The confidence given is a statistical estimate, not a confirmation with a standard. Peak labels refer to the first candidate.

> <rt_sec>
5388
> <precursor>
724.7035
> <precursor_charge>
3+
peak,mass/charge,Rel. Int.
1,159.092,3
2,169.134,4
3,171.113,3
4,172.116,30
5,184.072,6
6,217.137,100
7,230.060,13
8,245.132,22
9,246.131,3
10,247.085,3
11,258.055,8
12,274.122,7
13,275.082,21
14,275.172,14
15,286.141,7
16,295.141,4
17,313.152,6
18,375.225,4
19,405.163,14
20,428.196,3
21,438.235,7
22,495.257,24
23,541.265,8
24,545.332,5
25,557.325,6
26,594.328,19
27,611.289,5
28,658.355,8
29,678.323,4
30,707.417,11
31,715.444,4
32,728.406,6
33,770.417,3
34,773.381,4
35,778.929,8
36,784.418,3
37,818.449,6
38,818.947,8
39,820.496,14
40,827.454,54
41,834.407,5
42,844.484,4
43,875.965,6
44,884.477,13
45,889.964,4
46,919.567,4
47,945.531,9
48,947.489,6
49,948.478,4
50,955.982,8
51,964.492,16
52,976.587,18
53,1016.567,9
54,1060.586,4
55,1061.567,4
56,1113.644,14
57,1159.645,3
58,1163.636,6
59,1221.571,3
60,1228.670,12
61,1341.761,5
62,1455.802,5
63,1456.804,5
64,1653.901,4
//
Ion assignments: y3 at 275.172, y4 at 438.235, y5 at 495.257, y6 at 594.328, y7 at 707.417, y8 at 820.496, y9 at 919.567, y10 at 976.587, y11 at 1113.644, y11++ at 557.325, y12 at 1228.670, y13 at 1341.761, y14 at 1455.802, y14++ at 728.406, y15++ at 778.929, y16 at 1653.901, y16++ at 827.454, y17++ at 884.477, y18++ at 964.492, b2 at 245.132, b3 at 405.163, y15-NH3++ at 770.417, y16-H2O++ at 818.449, y16-NH3++ at 818.947, y17-NH3++ at 875.965, y18-NH3++ at 955.982, a2 at 217.137, int C[+57.0215]N-CO at 247.085, int LC[+57.0215] at 274.122, int C[+57.0215]N at 275.082, int NPT-H2O at 295.141, int NPT at 313.152, int PTNLD at 541.265, int PTNLDH at 678.323, y14 13C at 1456.804
Interpretation: MLC[+57.0215]NPTNLDHGVLIVGYGAK, 0.99
Modifications: carbamidomethylation on C3 | Monoisotopic mass: 2171.0867 Da | Precursor mass error: +0.9 ppm | Matched intensity: 73% | Backbone bonds with an ion: 16 of 19 | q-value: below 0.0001 | Organism: Bombyx mori | Observed mass: 2171.089 Da | Residues the ladder does not order: M1-L2, G18-K20
Probably co-isolated: ADVFATEAVGIVEK [z=2] - b3 at 286.141, y3 at 375.225, y5 at 545.332, y8 at 844.484, y9 at 945.531, y10 at 1016.567, y11 at 1163.636

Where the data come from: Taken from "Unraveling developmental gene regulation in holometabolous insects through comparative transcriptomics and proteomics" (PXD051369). This one is from Bombyx mori. Conditions of this sample: material: whole animal; time: pupa, day 3 post-pupation; stage: pupa. Proteolytic enzyme: trypsin. Measured on Orbitrap Exploris 480 (HCD).